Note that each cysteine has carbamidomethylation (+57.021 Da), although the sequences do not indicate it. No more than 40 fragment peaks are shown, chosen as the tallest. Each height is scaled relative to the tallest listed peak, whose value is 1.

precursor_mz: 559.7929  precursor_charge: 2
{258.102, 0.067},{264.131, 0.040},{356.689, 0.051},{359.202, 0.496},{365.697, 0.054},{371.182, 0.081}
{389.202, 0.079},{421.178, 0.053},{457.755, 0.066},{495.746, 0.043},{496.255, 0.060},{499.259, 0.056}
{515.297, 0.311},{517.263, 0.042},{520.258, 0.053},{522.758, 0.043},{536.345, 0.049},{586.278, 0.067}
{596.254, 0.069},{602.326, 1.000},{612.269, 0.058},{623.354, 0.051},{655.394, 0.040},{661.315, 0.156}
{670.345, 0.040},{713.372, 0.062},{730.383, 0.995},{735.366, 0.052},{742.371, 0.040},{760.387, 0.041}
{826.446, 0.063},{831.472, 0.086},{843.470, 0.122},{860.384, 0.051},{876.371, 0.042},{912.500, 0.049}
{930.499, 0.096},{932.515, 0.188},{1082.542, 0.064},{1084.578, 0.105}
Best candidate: none found

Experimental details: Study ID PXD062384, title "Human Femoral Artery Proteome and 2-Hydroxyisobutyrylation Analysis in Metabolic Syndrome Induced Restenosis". The sample was taken from Homo sapiens. Proteolysis: trypsin. Tandem mass spectra were obtained on timsTOF Pro. Processing: isotope clusters collapsed and converted to charge 1; other peaks left as measured.